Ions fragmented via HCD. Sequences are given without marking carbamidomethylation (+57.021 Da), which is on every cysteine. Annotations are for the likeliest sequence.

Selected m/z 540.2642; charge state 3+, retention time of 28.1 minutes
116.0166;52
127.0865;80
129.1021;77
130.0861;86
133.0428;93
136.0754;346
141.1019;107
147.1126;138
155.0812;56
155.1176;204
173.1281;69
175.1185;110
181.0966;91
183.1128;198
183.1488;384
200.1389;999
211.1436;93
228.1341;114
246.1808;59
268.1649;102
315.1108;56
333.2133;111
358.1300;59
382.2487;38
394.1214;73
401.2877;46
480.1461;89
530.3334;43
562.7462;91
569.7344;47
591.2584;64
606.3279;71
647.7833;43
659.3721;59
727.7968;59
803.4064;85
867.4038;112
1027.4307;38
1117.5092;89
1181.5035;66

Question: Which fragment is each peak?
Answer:
y1 +K 147.1126
y2 +V 246.1808
y3 +S 333.2133
y5 +CL 606.3279
y8 +GGM[Oxidation] 867.4038
y9 +C 1027.4307
y10 2+ +P 562.7462
y11 +G 1181.5035
y11 2+ 591.2584
b2 +NI 228.1341
y1-H2O 129.1021
y1-NH3 130.0861
y8-CH4SO 803.4064
y11-CH4SO 1117.5092
a2 200.1389
int. GP-CO 127.0865
int. GP 155.0812
int. IP-CO 183.1488
int. IP 211.1436
int. PIG 268.1649
int. GPC 315.1108
imm(C(cam)) 133.0428

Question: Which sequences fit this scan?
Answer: NIPIGPCGGM[Oxidation]CLSVK
Match confidence: 0.99

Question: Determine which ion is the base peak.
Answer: The peak at m/z 200.1389 comes from a2, that is, the first 2 residues (NI), charge 1+, minus CO.

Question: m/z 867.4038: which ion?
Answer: That's y8 at m/z 867.4038, in other words the last 8 residues (GGMCLSVK), charge 1+.